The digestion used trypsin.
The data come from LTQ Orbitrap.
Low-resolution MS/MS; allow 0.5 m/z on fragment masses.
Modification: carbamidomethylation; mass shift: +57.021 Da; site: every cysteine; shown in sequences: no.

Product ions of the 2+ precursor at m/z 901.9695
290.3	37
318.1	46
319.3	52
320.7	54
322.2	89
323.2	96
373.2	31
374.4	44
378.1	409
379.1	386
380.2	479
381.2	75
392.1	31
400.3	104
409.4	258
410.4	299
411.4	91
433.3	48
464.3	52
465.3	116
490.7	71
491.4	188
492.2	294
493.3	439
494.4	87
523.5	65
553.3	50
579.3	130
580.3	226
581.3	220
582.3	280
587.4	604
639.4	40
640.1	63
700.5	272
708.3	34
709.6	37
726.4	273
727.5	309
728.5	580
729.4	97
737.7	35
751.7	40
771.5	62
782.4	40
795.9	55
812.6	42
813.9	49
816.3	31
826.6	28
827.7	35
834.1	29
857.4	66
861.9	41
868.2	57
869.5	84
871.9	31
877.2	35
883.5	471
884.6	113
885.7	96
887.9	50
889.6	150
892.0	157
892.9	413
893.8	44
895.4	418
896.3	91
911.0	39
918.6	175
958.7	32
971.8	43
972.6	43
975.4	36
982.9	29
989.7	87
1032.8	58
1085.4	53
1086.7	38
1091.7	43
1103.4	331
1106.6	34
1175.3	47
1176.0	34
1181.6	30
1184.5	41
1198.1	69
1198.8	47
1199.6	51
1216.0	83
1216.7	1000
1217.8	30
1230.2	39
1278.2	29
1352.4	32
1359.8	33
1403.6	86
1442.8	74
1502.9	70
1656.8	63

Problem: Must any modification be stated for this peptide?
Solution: None.

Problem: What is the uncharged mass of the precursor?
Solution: Taking the proton mass 1.00728 off the m/z and then multiplying by 2 gives 1801.924 Da.

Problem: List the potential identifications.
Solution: NWVLDGEAFALPETLK 99%

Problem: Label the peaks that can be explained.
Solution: b3 at 400.3, y11-H2O++ at 579.3, y5 at 587.4, y6 at 700.5, y7 at 771.5, a8 at 857.4, p-H2O++ at 892.9, y8 at 918.6, y9 at 989.7, b11-H2O at 1198.8, b11-NH3 at 1199.6, b11 at 1216.7, b11 isotope at 1217.8, b13 at 1442.8, y14 at 1502.9, b15 at 1656.8

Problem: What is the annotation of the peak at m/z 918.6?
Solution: At m/z 918.6 the ion is y8, which denotes the last 8 residues (FALPETLK), charge 1+.

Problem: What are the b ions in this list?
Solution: b3, b11, b13 and b15.

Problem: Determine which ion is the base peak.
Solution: The ion b11 gives the peak at m/z 1216.7; it corresponds to the first 11 residues (NWVLDGEAFAL), charge 1+.